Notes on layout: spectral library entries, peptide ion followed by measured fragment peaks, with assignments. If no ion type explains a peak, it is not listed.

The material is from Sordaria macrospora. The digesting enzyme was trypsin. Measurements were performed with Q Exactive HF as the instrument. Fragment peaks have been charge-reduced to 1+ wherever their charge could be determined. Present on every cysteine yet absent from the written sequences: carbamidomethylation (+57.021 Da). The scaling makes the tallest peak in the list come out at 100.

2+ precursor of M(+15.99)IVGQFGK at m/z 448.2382
72.082	27	imm V
84.045	6	imm Q-NH3
84.081	19	imm K-NH3
86.097	86	imm L/I
101.071	9	imm Q
120.081	16	imm F
129.103	34	y1-H2O
130.087	12	y1-NH3
147.113	21	y1
186.088	10	int(GQ)
186.125	8	y2-H2O
197.129	7	b2-CH4SO
204.135	23	y2
233.132	100	a2
240.135	3	y4++
261.128	16	b2
285.156	14	int(VGQ)
296.198	5	b3-CH4SO
351.203	35	y3
360.194	13	b3
462.240	6	y4-NH3
536.284	45	y5
635.353	52	y6
748.436	4	y7
Confidence: 0.99

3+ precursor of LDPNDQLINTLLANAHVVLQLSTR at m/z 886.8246
184.108	5	int(PN-CO)
201.124	4	a2
212.103	20	int(PN)
216.098	4	int(NT)
229.118	6	b2
244.093	5	int(DQ)
298.178	5	a3
311.172	3	int(INT-H2O)
327.130	35	int(DPN)
329.182	7	int(INT)
357.176	5	int(DQL)
358.135	4	int(NDQ)
363.200	6	y3
442.267	7	int(LINT)
455.189	19	int(PNDQ)
476.285	5	y4
568.273	17	int(PNDQL)
604.344	11	y5
666.279	3	b6-NH3
681.359	11	int(PNDQLI)
683.296	8	b6
717.426	19	y6
796.383	6	b7
816.497	40	y7
915.565	28	y8
1052.618	7	y9
1110.138	9	y20++
1123.660	12	y10
1167.136	4	y21++
1237.698	33	y11
1308.740	47	y12
1421.829	37	y13
1534.919	12	y14
1635.968	19	y15
1732.984	13	y16-NH3
1750.000	74	y16
1846.061	13	y17-NH3
1863.082	74	y17
1976.168	35	y18
2087.187	14	y19-NH3
2413.335	29	y22-NH3
2430.352	100	y22
Confidence: 0.98

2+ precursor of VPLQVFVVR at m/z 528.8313
84.045	5	imm Q-NH3
86.097	58	imm L/I
101.072	11	imm Q
120.081	16	imm F
158.092	4	y1-NH3
169.134	25	a2
175.120	22	y1
183.150	65	int(PL-CO)
197.129	34	b2
200.140	3	int(QV-CO)
211.145	38	int(PL)
228.134	4	int(QV)
242.151	8	int(LQ)
257.160	4	y2-NH3
274.188	7	y2
310.212	7	b3
339.203	35	int(PLQ)
373.256	8	y3
438.274	13	b4
520.325	42	y4
619.394	55	y5
684.404	2	b6
730.430	12	y6-NH3
747.453	100	y6
860.537	65	y7
940.560	10	y8-NH3
957.591	85	y8
Confidence: 0.99

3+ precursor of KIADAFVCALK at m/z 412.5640
86.097	79	imm L/I
120.081	100	imm F
129.103	31	y1-H2O
130.087	13	y1-NH3
133.043	5	imm C(cam)
147.113	29	y1
204.080	8	int(CA-CO)
232.075	15	int(CA)
242.187	5	b2
260.197	26	y2
331.143	13	int(VCA)
331.236	9	y3
345.160	10	int(CAL)
405.176	5	int(ADAF)
428.249	7	b4
471.293	6	a5
491.265	40	y4
499.288	20	b5
590.330	39	y5
618.361	6	a6
646.355	12	b6
Confidence: 0.99